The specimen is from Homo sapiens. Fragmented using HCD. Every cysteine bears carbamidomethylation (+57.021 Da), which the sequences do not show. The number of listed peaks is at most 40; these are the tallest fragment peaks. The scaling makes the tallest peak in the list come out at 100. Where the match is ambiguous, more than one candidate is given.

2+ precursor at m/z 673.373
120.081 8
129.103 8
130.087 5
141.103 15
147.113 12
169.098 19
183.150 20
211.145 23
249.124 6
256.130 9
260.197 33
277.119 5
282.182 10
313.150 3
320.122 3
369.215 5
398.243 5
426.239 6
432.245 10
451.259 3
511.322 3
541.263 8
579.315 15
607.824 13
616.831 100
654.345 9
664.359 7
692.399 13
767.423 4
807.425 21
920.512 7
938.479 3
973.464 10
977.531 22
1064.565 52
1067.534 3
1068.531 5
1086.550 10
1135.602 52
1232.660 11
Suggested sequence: LPASGLDIFGDLK, almost certain
PTMs: none; Calculated mass: 1344.7289 Da; Cleavages seen: 11 of 12; Observed mass: 1344.731 Da
Matched peaks: {"y1": 147.113, "y2": 260.197, "y4": 432.245, "y5": 579.315, "y6": 692.399, "y7": 807.425, "y8": 920.512, "y9": 977.531, "y10": 1064.565, "y11": 1135.602, "y12": 1232.660, "y12²⁺": 616.831, "b2": 211.145, "b3": 282.182, "b4": 369.215, "b5": 426.239, "b7": 654.345, "b11": 1086.550, "y1-H2O": 129.103, "y1-NH3": 130.087, "y12-H2O²⁺": 607.824, "b11-H2O": 1068.531, "a2": 183.150, "a5": 398.243, "internal-PA-CO": 141.103, "internal-PA": 169.098, "internal-PAS": 256.130, "internal-PASG": 313.150, "internal-FGD": 320.122, "internal-PASGLD": 541.263, "imm F": 120.081}